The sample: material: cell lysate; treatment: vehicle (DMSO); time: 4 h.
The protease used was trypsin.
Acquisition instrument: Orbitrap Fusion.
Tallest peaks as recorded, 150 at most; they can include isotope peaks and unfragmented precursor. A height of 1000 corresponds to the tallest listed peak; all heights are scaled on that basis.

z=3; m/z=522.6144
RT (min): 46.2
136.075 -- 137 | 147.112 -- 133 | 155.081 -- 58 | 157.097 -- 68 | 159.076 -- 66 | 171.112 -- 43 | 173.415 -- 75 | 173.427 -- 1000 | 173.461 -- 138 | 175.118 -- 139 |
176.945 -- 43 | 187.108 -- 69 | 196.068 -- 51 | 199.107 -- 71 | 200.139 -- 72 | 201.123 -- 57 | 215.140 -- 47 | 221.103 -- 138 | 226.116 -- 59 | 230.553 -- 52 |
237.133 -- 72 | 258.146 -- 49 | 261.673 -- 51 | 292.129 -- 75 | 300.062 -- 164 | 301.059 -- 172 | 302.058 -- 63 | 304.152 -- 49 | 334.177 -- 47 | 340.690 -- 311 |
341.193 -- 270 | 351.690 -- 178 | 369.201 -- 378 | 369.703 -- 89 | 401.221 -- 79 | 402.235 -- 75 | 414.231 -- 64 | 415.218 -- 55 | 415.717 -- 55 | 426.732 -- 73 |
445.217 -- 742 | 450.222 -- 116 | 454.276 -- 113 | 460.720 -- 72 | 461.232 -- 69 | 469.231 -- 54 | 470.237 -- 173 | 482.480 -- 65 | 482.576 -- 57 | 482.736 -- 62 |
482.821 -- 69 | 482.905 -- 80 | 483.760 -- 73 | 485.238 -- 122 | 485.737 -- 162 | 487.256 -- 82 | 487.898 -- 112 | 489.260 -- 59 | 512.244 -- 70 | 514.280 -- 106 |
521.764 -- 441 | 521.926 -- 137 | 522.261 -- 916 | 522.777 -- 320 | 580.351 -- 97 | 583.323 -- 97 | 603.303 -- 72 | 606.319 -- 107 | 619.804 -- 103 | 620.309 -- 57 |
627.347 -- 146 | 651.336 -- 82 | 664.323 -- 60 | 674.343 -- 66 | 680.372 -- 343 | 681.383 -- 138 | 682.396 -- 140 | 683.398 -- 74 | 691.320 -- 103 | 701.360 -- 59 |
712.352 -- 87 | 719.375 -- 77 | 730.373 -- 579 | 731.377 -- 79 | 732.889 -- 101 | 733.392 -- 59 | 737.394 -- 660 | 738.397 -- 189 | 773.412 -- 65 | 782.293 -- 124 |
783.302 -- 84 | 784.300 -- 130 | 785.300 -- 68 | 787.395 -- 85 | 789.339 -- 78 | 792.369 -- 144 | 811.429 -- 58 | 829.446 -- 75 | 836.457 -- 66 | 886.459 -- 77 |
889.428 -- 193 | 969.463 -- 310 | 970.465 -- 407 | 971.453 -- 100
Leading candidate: TGGTKDGLVGPELHGK
Certainty: secure, 99%
Competing matches: nothing close
Modified residues: none
Precursor mass error: +0.3 ppm
Share of listed intensity explained: 28%
Bond coverage: 8 of 15
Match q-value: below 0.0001
Taxon: [Clostridium] asparagiforme
Precursor neutral mass: 1564.821 Da
Peak annotations: 147.112: y1, 454.276: y4, 583.323: y5, 680.372: y6, 340.690: y6 2+, 737.394: y7, 369.201: y7 2+, 836.457: y8, 732.889: y15 2+, 159.076: b2, 730.373: b8, 829.446: b9, 415.218: b9 2+, 886.459: b10, 187.108: y2-NH3, 719.375: y7-H2O, 712.352: b8-H2O, 811.429: b9-H2O, 701.360: b15-H2O 2+, 414.231: int(KDGL), 341.193: y6 2+ M+1, 369.703: y7 2+ M+1, 415.717: b9 2+ M+1, 731.377: b8 M+1, 733.392: y15 2+ M+1, 738.397: y7 M+1